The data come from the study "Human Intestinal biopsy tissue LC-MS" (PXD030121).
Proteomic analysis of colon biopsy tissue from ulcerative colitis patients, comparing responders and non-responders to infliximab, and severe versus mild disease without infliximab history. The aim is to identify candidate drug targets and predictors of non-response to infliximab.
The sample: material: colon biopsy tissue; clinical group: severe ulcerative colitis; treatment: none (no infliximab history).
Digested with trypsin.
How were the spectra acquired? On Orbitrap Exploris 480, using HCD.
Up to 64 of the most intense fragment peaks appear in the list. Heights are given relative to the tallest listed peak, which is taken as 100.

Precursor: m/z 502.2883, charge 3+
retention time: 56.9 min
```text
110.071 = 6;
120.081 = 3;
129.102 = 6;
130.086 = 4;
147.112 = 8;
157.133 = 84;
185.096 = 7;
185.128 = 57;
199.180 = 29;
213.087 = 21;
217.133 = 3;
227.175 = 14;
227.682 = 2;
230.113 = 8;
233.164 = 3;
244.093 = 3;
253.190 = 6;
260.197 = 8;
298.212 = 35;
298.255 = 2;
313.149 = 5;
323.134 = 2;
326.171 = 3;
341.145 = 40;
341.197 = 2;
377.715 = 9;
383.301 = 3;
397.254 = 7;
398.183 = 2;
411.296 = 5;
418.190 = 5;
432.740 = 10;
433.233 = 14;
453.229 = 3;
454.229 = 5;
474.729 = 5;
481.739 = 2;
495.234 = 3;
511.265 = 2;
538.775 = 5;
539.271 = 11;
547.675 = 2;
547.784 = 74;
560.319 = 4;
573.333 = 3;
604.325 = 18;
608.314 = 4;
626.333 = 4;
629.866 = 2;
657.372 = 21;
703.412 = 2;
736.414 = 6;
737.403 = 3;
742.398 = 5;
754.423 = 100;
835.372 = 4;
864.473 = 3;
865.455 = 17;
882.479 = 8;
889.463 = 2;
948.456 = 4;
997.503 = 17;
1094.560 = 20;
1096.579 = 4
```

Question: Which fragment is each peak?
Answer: 147.112 y1 +K; 260.197 y2 +L; 397.254 y3 +H; 560.319 y4 +Y; 657.372 y5 +P; 754.423 y6 +P; 377.715 y6 2+; 882.479 y7 +Q; 997.503 y8 +D; 1094.560 y9 +P; 547.784 y9 2+; 604.325 y10 2+ +L; 185.128 b2 +AL; 298.212 b3 +L; 411.296 b4 +L; 129.102 y1-H2O; 130.086 y1-NH3; 737.403 y6-NH3; 865.455 y7-NH3; 433.233 y7-NH3 2+; 538.775 y9-H2O 2+; 539.271 y9-NH3 2+; 157.133 a2; 383.301 a4; 199.180 int LL-CO; 213.087 int PD; 227.175 int LL; 244.093 int DQ; 326.171 int LPD; 341.145 int PDQ; 398.183 int PYH; 454.229 int LPDQ; 495.234 int PPYH; 511.265 int PYHL; 608.314 int PPYHL; 110.071 Imm-H

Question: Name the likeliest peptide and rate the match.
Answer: ALLLPDQPPYHLK (near certain, 99%)

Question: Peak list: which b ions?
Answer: b2, b3 and b4.